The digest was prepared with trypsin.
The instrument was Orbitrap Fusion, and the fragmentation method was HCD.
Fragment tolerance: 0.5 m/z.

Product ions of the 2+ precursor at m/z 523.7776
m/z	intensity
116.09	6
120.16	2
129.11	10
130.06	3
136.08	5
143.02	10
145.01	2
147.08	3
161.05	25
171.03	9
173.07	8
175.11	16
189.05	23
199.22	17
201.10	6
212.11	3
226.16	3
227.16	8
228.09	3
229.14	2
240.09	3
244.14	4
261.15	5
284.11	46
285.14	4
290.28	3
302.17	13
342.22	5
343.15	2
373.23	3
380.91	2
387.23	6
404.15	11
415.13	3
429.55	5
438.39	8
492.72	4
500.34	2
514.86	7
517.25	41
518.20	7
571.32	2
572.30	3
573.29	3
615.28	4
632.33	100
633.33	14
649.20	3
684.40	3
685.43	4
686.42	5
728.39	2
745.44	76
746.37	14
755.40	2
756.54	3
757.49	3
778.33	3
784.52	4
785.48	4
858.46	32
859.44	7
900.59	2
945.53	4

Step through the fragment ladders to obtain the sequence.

The precursor ion (m/z 523.7776, charge 2+) has a neutral mass of 1045.541 Da.

y series, C-terminal end first, starting from the mass of water plus a proton (19.018):
y1 175.11: +156.09 = R
y2 290.28: +115.17 = D
y3 404.15: +113.87 = N
y4 517.25: +113.10 = L/I
y5 632.33: +115.08 = D
y6 745.44: +113.11 = L/I
y7 858.46: +113.02 = L/I
y8 945.53: +87.07 = S
Step from the final y ion to the whole peptide (MH+): 101.02 = T

Reading from the N-terminal end, the b series starts at a proton (1.007):
b2 189.05: +188.04 = a gap consistent with G + M, or S + T
b3 302.17: +113.12 = L/I

Calculated mass 1045.540 Da; matched peptide TSLLDLNDR. Note that the steps do not separate L from I.

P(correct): 0.99
Peak assignments: 632.33 [y5] | 745.44 [y6] | 284.11 [b3-H2O] | 517.25 [y4] | 858.46 [y7] | 161.05 [a2] | 189.05 [b2] | 175.11 [y1] | 746.37 [y6 isotope] | 633.33 [y5 isotope] | 302.17 [b3] | 404.15 [y3] | 171.03 [b2-H2O] | 859.44 [y7 isotope] | 518.20 [y4 isotope] | 945.53 [y8] | 290.28 [y2] | 373.23 [y6++] | 728.39 [y6-NH3]